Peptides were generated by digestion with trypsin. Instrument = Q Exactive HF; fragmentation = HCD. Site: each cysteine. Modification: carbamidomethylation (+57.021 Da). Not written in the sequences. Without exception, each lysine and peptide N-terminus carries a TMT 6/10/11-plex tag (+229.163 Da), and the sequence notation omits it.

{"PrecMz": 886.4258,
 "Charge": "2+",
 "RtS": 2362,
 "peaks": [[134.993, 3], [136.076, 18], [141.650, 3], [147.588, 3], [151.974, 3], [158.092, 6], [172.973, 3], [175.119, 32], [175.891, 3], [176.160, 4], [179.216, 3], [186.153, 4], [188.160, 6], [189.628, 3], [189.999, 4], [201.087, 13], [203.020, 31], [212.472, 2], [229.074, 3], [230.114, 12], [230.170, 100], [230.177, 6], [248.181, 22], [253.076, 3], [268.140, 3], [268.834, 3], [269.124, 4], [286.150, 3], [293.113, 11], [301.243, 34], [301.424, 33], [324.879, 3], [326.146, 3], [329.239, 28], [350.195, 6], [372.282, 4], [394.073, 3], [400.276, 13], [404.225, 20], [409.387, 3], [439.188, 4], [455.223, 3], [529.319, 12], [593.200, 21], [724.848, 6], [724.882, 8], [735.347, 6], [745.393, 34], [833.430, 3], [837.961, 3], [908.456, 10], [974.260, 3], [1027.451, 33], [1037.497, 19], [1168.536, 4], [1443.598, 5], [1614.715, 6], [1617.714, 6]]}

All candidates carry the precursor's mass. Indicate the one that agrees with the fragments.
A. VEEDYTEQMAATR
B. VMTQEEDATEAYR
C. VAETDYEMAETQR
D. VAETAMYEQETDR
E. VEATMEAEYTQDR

VAETDYEMAETQR, option C.

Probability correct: 0.99
What each peak is: 175.12 -> y1 | 404.23 -> y3 | 735.35 -> y6 | 1027.45 -> y8 | 1443.60 -> y12 | 329.24 -> b1 | 400.28 -> b2 | 529.32 -> b3 | 745.39 -> b5 | 908.46 -> b6 | 1037.50 -> b7 | 1168.54 -> b8 | 158.09 -> y1-NH3 | 286.15 -> y2-NH3 | 301.24 -> a1 | 372.28 -> a2 | 201.09 -> internal AE | 230.11 -> internal TQ | 293.11 -> internal YE | 136.08 -> imm Y | 230.17 -> intact tag